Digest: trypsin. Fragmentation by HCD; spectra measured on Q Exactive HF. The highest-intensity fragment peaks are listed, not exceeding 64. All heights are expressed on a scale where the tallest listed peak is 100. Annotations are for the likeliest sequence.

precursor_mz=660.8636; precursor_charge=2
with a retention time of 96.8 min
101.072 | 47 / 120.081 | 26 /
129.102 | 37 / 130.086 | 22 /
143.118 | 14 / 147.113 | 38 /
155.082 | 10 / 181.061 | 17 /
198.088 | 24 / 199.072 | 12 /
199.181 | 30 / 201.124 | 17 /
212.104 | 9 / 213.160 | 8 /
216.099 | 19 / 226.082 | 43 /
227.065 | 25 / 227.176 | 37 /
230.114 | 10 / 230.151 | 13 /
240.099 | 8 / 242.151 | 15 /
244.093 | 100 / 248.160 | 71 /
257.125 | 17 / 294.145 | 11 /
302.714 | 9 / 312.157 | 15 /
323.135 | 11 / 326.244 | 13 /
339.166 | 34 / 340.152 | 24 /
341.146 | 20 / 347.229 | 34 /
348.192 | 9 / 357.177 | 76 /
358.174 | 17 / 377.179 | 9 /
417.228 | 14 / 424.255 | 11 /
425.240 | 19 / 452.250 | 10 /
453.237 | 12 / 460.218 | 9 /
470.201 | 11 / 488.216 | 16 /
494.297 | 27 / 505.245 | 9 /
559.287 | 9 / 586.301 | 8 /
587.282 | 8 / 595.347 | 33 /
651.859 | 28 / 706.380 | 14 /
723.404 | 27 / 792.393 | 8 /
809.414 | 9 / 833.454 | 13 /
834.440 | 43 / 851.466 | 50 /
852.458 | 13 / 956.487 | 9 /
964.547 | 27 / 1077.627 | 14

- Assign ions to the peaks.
  244.093 -> b2; 357.177 -> b3; 248.160 -> y2; 851.466 -> y7; 101.072 -> a1; 834.440 -> y7-NH3; 226.082 -> b2-H2O; 147.113 -> y1; 129.102 -> y1-H2O; 227.176 -> internal LI; 347.229 -> y3; 339.166 -> b3-H2O; 595.347 -> y5; 199.181 -> internal LI-CO; 651.859 -> precursor-H2O 2+; 494.297 -> y4; 964.547 -> y8; 723.404 -> y6; 120.081 -> immonium F; 227.065 -> b2-NH3; 340.152 -> b3-NH3; 130.086 -> y1-NH3; 216.099 -> a2; 257.125 -> internal QQ; 358.174 -> internal QQT; 201.124 -> internal VT; 242.151 -> internal IQ; 417.228 -> y7-H2O 2+; 706.380 -> y6-NH3; 1077.627 -> y9; 833.454 -> y7-H2O; 230.151 -> y2-H2O; 453.237 -> b4-NH3; 230.114 -> internal QT; 452.250 -> b4-H2O; 809.414 -> b7-H2O; 377.179 -> internal QTF; 348.192 -> internal TFV; 212.104 -> internal QT-H2O; 956.487 -> b8-H2O

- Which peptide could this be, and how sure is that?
  QDLIQQTFVTK [99%]

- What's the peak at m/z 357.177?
  The identity of the m/z 357.177 peak is b3: the first 3 residues (QDL), charge 1+.

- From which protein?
  ATP synthase-coupling factor 6, mitochondrial (atp-4, O16517, Caenorhabditis elegans), residues 19 to 29.

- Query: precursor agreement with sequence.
  From the calculated m/z, 660.8615, an error of +3.1 ppm follows.

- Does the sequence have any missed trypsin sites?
  No missed sites.